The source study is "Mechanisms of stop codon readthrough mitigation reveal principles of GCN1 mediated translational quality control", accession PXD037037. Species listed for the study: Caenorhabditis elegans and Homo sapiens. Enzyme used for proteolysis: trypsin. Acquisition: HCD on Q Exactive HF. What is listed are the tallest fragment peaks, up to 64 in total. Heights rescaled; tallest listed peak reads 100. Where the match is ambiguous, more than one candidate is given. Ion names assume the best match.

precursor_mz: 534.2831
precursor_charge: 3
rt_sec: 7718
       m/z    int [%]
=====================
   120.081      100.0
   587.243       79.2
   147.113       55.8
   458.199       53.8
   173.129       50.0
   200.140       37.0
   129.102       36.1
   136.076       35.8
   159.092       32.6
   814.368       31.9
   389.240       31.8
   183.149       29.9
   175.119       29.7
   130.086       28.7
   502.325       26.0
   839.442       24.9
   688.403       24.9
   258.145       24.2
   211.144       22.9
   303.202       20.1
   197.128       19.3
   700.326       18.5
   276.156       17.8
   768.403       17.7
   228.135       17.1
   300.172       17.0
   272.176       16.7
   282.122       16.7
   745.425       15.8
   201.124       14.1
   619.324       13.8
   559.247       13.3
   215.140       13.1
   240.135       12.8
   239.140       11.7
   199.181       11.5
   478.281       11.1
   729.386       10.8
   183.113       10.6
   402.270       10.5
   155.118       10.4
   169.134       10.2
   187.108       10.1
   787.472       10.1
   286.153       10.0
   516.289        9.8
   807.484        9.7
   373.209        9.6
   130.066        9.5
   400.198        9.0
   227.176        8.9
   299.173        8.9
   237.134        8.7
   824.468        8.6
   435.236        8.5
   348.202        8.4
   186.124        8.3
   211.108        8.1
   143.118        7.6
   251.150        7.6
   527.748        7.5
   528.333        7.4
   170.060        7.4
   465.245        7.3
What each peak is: y1-H2O (129.102); y2-NH3^2+ (130.066); y1-NH3 (130.086); y1 (147.113); immonium W (159.092); y2-H2O (258.145); y2 (276.156); y3 (389.240); internal NVW (400.198); b4 (458.199); y4 (502.325); a5 (559.247); b5 (587.243); y5 (688.403); b6 (700.326); y6 (787.472); b7 (814.368)
Match: RDADELNVWILEK (confident)
PTMs: none
Theoretical neutral mass: 1599.8257 Da
Error: +1.1 ppm
Share of listed intensity explained: 39%
Bond coverage: 9 of 12
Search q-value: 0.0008
Species: Caenorhabditis elegans
Precursor neutral mass: 1599.827 Da
Order not shown by the fragments: R1-D4